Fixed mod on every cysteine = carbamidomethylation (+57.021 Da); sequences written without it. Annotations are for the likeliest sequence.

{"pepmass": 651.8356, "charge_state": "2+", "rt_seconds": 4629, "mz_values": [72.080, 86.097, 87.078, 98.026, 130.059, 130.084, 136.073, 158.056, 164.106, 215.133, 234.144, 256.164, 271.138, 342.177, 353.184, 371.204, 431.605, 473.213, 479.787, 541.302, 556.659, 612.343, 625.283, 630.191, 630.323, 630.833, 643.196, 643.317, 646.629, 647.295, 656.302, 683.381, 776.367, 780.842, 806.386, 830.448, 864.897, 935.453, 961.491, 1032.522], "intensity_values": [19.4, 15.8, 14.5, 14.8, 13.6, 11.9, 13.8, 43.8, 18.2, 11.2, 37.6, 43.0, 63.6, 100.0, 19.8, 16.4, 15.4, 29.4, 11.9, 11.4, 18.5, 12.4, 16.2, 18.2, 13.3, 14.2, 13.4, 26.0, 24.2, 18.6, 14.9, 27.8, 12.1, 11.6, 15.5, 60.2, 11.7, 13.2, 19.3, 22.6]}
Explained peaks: 234.14 y2 | 371.20 y3 | 541.30 y5 | 612.34 y6 | 683.38 y7 | 830.45 y8 | 961.49 y9 | 1032.52 y10 | 158.06 b1 | 271.14 b2 | 342.18 b3 | 473.21 b4 | 130.08 y1-NH3 | 130.06 a1 | 643.32 parent-NH3++ | 72.08 immonium V | 86.10 immonium L/I
First choice: [Carbamyl]-NLAMFAAAVHSK [90%]
PTMs: carbamylation on the N-terminus
Elemental formula: C57H91N17O16S
Matched intensity: 58%
Cleavages seen: 9 of 11
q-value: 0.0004
Protein match: ABC transporter substrate-binding protein (oppA, I3R270)
Position in protein: 200-211
Taxon: Haloferax mediterranei
Stretches of unproven order: A8-V9, S11-K12

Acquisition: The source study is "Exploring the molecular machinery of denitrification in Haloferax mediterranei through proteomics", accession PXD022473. The material is from Haloferax mediterranei ATCC 33500. Recorded for this sample: strain: R-4 (ATCC 33500); material: membrane fraction (detergent micelles); genotype: wild type; treatment: anaerobic with 50 mM nitrate (denitrifying); time: 6 days anaerobic incubation; medium: 20% salt water with 0.5% yeast extract; extract: Triton X-100 solubilised membrane proteins; method: reversed-phase peptide LC, positive ESI QTOF, Auto MS/MS. The enzyme used for digestion was trypsin. The spectra were recorded with CID fragmentation.